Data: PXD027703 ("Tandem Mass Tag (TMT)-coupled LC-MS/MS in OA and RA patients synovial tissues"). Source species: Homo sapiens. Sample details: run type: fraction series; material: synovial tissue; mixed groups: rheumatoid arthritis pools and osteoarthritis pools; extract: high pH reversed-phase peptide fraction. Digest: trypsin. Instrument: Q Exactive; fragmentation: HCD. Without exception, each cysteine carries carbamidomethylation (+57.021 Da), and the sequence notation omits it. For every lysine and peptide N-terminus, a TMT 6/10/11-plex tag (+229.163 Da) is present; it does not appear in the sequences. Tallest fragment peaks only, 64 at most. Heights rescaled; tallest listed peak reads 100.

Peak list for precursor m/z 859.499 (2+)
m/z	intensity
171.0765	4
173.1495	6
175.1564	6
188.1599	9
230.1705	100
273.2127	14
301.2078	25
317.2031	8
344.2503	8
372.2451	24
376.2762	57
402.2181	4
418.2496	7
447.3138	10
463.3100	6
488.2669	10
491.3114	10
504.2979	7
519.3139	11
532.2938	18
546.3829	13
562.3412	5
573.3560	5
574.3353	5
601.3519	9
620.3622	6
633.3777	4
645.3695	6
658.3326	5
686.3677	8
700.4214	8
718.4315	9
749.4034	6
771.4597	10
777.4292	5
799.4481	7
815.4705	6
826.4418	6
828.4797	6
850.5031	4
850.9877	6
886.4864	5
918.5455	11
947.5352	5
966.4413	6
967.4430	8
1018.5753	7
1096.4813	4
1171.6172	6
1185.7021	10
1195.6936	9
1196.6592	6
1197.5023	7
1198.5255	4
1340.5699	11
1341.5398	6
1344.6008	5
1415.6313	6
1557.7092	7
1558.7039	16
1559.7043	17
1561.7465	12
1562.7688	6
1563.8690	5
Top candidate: SGNIVAGIANESK, probability 98%
Modifications: only the fixed ones | Formula: C68[13C]8H130N18[15N]2O24 | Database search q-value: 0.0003 | From protein: GMP synthase [glutamine-hydrolyzing] (GMPS, P49915) | Taxon: Homo sapiens | Observed mass: 1716.983 Da
Fragment assignments: 376.2762 = y1 | 463.3100 = y2 | 777.4292 = y5 | 947.5352 = y7 | 1018.5753 = y8 | 317.2031 = b1 | 488.2669 = b3 | 601.3519 = b4 | 700.4214 = b5 | 771.4597 = b6 | 828.4797 = b7 | 574.3353 = y3-H2O | 573.3560 = a4 | 850.9877 = precursor-NH3++ | 230.1705 = tag ion
Probably co-isolated: STNPGISIGDVAK [z=2] - 418.2496 = b2 | 447.3138 = y2 | 532.2938 = b3 | 546.3829 = y3 | 686.3677 = b5 | 718.4315 = y5 | 799.4481 = b6 | 886.4864 = b7 | 918.5455 = y7 | 1171.6172 = b10 | 1185.7021 = y10